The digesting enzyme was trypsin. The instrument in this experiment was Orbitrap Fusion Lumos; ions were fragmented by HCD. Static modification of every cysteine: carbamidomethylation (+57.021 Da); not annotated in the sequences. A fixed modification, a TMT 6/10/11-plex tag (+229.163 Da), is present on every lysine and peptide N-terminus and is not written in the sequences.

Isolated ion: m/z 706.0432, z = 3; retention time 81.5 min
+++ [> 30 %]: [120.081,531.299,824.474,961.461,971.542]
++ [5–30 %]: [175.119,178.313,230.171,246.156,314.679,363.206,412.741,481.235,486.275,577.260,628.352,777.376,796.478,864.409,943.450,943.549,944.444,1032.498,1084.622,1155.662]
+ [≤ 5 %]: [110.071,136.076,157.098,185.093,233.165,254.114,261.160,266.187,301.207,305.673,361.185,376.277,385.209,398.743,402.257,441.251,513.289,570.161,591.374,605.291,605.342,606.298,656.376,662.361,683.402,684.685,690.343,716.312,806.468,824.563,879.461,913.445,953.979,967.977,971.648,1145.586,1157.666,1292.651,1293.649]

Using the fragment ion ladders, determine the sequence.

In neutral form, the 3+ precursor at m/z 706.0432 has a mass of 2115.108 Da.

y fragments, read from the C-terminus, starting with one water and one proton (19.018):
y1 175.119: +156.101 = R
y2 246.156: +71.037 = A
y3 361.185: +115.029 = D
y5 577.260: +216.075 = a gap that could be D + T, or E + S
y6 690.343: +113.083 = L/I
y7 777.376: +87.033 = S
y8 864.409: +87.033 = S
y9 961.461: +97.052 = P
y10 1032.498: +71.037 = A
y11 1145.586: +113.088 = L/I
y12 1292.651: +147.065 = F
Last y ion to MH+: 823.46 = residues not identified by this step

b ladder as read from the N-terminus, with a proton (1.007) as the base:
b1 301.207: +300.200 = A with the terminal +229.16
b2 402.257: +101.050 = T
b3 531.299: +129.042 = E
b4 628.352: +97.053 = P
b6 824.474: +196.122 = a gap that could be P + V
b7 971.542: +147.068 = F
b8 1084.622: +113.080 = L/I
b9 1155.662: +71.040 = A

Reading, N- to C-terminus: ATEP[196.122 Da]FLAPSSL[216.075 Da]DAR (unresolved stretches are given as masses). Each L may be isoleucine.

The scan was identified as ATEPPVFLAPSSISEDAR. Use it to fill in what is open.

- PV: calculated 196.121, observed 196.122
- SE: calculated 216.075, observed 216.075
The peptide's calculated mass is 2115.105 Da.

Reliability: almost certain, 99%
Identified fragments: 120.081 -> imm(F), 157.098 -> internal-PS-CO, 175.119 -> y(1), 185.093 -> internal-PS, 230.171 -> cleaved tag, 233.165 -> internal-FL-CO, 246.156 -> y(2), 261.160 -> internal-FL, 301.207 -> b(1), 361.185 -> y(3), 385.209 -> internal-PSSI, 402.257 -> b(2), 441.251 -> internal-PPVF, 481.235 -> y(9)²⁺, 513.289 -> b(3)-H2O, 531.299 -> b(3), 577.260 -> y(5), 628.352 -> b(4), 690.343 -> y(6), 777.376 -> y(7), 796.478 -> a(6), 806.468 -> b(6)-H2O, 824.474 -> b(6), 864.409 -> y(8), 943.450 -> y(9)-H2O, 943.549 -> a(7), 961.461 -> y(9), 971.542 -> b(7), 1032.498 -> y(10), 1084.622 -> b(8), 1145.586 -> y(11), 1155.662 -> b(9), 1292.651 -> y(12), 1293.649 -> y(12) M+1